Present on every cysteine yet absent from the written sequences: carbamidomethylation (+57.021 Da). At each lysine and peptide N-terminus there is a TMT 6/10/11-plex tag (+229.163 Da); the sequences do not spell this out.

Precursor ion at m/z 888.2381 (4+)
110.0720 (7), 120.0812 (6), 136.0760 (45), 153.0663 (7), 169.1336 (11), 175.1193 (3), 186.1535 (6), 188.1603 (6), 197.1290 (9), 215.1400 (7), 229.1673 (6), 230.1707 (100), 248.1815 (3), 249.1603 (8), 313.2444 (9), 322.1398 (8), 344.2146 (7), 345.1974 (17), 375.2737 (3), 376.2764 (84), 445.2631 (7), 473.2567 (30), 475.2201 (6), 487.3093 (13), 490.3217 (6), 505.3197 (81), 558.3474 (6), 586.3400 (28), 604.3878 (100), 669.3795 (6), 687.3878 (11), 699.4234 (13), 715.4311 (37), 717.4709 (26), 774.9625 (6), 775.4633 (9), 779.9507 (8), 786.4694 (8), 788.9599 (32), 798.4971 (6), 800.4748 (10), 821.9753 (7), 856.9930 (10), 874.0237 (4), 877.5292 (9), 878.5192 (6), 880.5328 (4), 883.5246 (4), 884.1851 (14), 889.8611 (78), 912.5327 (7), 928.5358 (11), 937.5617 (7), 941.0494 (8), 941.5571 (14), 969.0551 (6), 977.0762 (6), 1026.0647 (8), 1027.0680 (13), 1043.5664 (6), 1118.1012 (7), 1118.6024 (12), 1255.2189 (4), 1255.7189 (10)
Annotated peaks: 376.2764: y1; 505.3197: y2; 604.3878: y3; 717.4709: y4; 880.5328: y5; 937.5617: y6; 344.2146: b1; 473.2567: b2; 586.3400: b3; 687.3878: b4; 800.4748: b5; 928.5358: b6; 1118.6024: b7; 788.9599: b9^2+; 1026.0647: b13^2+; 487.3093: y2-H2O; 669.3795: b4-H2O; 779.9507: b9-H2O^2+; 445.2631: a2; 558.3474: a3; 169.1336: int(PV-CO); 197.1290: int(PV); 215.1400: int(IT); 322.1398: int(TGY); 475.2201: int(PVYD); 136.0760: immonium Y; 230.1707: cleaved tag
Sequence: NEITLQW[Trp->Kynurenin]TKPVYDGGSM[Oxidation]ITGYIVEK (highly likely)
Modified residues: oxidation to kynurenine on W7 and oxidation on M17
Mass error: +5.3 ppm
Organism: Mus musculus
Measured neutral mass: 3548.923 Da

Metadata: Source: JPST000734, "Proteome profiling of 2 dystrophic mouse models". Sample organism: Mus musculus. Conditions of this sample: strain: C57BL/6 background; material: tibialis anterior muscle; health: mixed: healthy and Duchenne muscular dystrophy models; time: 80 weeks of age; multiplexed genotypes: wild type, mdx, mdx52 (3 mice each); fraction: IEF fraction 60. The digest was prepared with trypsin. Instrument and fragmentation method: Q Exactive, HCD.